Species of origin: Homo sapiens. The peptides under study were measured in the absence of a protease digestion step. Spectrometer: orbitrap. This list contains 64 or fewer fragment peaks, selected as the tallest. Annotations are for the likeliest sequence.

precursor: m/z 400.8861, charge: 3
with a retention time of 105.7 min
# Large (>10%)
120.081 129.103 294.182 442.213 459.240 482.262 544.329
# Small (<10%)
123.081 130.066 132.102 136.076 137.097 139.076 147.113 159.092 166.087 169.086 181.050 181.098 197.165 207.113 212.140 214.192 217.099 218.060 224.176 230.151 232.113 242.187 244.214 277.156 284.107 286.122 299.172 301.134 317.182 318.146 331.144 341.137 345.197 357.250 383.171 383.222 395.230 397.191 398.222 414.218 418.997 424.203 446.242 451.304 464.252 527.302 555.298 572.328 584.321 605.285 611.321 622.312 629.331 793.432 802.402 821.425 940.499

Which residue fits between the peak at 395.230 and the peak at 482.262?
Observed difference: 87.032. Matching residue: serine (S). Residue mass: 87.032.

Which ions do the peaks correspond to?
* 166.087 = y1 +F
* 294.182 = y2 +K
* 395.230 = y3 +T
* 482.262 = y4 +S
* 629.331 = y5 +F
* 242.187 = b2 +KL
* 345.197 = b3 +C
* 459.240 = b4 +N
* 572.328 = b5 +I
* 277.156 = y2-NH3
* 464.252 = y4-H2O
* 611.321 = y5-H2O
* 224.176 = b2-H2O
* 442.213 = b4-NH3
* 555.298 = b5-NH3
* 214.192 = a2
* 544.329 = a5
* 212.140 = internal TK-H2O
* 217.099 = internal LC
* 218.060 = internal CN
* 230.151 = internal TK
* 299.172 = internal STK-H2O
* 317.182 = internal STK
* 331.144 = internal LCN
* 120.081 = immonium F

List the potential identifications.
{"KLCNIFSTKF": "very high"}